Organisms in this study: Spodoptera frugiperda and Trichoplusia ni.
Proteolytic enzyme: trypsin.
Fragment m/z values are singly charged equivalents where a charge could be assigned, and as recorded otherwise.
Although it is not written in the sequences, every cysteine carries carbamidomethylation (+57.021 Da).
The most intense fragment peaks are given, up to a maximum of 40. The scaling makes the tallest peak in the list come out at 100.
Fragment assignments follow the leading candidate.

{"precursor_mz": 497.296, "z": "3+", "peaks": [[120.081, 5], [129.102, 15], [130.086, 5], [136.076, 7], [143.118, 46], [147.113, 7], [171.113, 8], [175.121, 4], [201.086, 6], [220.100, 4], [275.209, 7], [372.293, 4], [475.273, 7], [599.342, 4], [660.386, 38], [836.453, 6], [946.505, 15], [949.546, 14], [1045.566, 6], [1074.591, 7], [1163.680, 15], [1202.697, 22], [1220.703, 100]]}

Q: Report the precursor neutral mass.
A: The expression (m/z − 1.00728) × 3 evaluates to 1488.866 Da.

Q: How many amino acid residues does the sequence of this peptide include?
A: Residue count: 13.

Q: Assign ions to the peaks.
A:
mz,ion
120.08,imm. F
129.10,y1-18
130.09,y1-17
143.12,a2
147.11,y1
171.11,b2
275.21,y2
475.27,y7^2
599.34,b11-18^2
660.39,y11^2
836.45,y6
949.55,y7
1163.68,y9
1202.70,y10-18
1220.70,y10

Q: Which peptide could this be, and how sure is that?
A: GLVGTIIERFEKK
Probability correct: 0.99